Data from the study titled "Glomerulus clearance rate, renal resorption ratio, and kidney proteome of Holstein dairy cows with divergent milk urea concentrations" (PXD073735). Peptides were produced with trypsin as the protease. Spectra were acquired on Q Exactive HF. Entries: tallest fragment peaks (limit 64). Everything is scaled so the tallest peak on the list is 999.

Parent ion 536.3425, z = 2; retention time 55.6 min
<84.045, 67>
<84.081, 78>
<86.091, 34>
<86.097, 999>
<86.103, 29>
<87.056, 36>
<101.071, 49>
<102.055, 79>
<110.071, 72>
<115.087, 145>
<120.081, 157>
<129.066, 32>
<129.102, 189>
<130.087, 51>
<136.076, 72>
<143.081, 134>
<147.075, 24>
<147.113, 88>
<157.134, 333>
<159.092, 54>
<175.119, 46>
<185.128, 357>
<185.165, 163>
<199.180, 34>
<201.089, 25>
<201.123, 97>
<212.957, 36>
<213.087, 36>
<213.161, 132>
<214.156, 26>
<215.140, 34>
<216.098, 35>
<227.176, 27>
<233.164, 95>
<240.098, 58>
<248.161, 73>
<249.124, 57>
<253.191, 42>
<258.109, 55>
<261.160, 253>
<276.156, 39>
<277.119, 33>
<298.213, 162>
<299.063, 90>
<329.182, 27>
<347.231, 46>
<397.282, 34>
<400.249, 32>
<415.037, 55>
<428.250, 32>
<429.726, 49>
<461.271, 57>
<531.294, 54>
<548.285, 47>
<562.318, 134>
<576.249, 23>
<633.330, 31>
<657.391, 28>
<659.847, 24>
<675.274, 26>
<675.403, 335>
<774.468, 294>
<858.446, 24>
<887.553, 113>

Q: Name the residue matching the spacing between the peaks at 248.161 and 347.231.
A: A difference of 99.070 is observed; it matches valine (V), residue mass 99.068.

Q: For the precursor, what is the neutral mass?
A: 1070.670 Da [(m/z − 1.00728) × 2].

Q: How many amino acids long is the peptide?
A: Its length is 10 residues.

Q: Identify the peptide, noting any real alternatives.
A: ALIVLTNVTK [high]

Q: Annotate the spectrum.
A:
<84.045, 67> ?
<84.081, 78> K-NH3 immonium
<86.091, 34> ?
<86.097, 999> L/I immonium
<86.103, 29> ?
<87.056, 36> N immonium
<101.071, 49> ?
<102.055, 79> ?
<110.071, 72> ?
<115.087, 145> ?
<120.081, 157> ?
<129.066, 32> ?
<129.102, 189> y1-H2O
<130.087, 51> y1-NH3
<136.076, 72> ?
<143.081, 134> ?
<147.075, 24> ?
<147.113, 88> y1
<157.134, 333> a2
<159.092, 54> ?
<175.119, 46> ?
<185.128, 357> b2
<185.165, 163> internal IV-CO
<199.180, 34> internal LI-CO
<201.089, 25> ?
<201.123, 97> internal VT
<212.957, 36> ?
<213.087, 36> ?
<213.161, 132> internal IV
<214.156, 26> ?
<215.140, 34> internal LT
<216.098, 35> internal TN
<227.176, 27> internal LI
<233.164, 95> ?
<240.098, 58> ?
<248.161, 73> y2
<249.124, 57> ?
<253.191, 42> ?
<258.109, 55> ?
<261.160, 253> ?
<276.156, 39> ?
<277.119, 33> ?
<298.213, 162> b3
<299.063, 90> ?
<329.182, 27> internal LTN
<347.231, 46> y3
<397.282, 34> b4
<400.249, 32> ?
<415.037, 55> ?
<428.250, 32> internal VLTN
<429.726, 49> ?
<461.271, 57> y4
<531.294, 54> ?
<548.285, 47> ?
<562.318, 134> y5
<576.249, 23> ?
<633.330, 31> ?
<657.391, 28> y6-H2O
<659.847, 24> ?
<675.274, 26> ?
<675.403, 335> y6
<774.468, 294> y7
<858.446, 24> ?
<887.553, 113> y8

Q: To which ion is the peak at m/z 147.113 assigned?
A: m/z 147.113 is labelled y1, which refers to the last residue (K), charge 1+.

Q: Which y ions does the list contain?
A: y1, y2, y3, y4, y5, y6, y7 and y8.